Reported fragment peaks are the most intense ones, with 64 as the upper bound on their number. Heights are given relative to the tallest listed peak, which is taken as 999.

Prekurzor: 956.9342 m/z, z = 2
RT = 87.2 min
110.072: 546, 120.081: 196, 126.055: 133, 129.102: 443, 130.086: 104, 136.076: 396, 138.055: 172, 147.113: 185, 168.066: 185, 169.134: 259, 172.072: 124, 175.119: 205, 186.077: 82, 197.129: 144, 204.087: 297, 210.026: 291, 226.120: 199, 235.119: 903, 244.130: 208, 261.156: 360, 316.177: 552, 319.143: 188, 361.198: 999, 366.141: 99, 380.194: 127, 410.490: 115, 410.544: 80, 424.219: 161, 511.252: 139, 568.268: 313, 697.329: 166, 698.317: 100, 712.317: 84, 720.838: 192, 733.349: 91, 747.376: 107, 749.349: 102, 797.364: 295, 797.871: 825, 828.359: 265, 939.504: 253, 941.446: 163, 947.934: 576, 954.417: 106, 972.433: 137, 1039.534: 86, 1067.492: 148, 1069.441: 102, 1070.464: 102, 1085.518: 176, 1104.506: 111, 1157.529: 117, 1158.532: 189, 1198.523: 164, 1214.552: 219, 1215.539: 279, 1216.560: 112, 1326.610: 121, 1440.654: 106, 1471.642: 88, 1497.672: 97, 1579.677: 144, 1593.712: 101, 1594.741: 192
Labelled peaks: y1 +K (147.113), y2 +N (261.156), y3 +Y (424.219), y4 +S (511.252), y5 +G (568.268), y6 +E (697.329), y7 +M (828.359), y8 +L (941.446), y9 +Y (1104.506), y13 (1579.677), b2 +HP (235.119), b8 (972.433), b9 +L (1085.518), b10 +M (1216.560), y1-H2O (129.102), y1-NH3 (130.086), y2-NH3 (244.130), y10-H2O (1214.552), y10-NH3 (1215.539), b3-H2O (316.177), b8-H2O (954.417), b9-H2O (1067.492), b10-H2O (1198.523), b13-H2O (1471.642), p-H2O++ (947.934), int PV-CO (169.134), int PV (197.129), Imm-H (110.072), Imm-Y (136.076)
Best hit: HPVSMEQYLMEGSYNK, 99%
PTMs: none
Elemental formula: C83H125N21O27S2
Theoretical neutral mass: 1911.8495 Da
From protein: 26S proteasome non-ATPase regulatory subunit 8 (DPMN_094849, A0A9D4R311)

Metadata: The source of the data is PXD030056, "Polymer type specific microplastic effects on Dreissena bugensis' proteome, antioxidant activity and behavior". The sample analysed here came from Dreissena rostriformis bugensis. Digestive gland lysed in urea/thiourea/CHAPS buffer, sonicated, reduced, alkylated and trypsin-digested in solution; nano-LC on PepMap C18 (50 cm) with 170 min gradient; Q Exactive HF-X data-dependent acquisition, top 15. Recorded for this sample: material: digestive gland. Protease for the digest: trypsin. These spectra were measured on Q Exactive HF-X.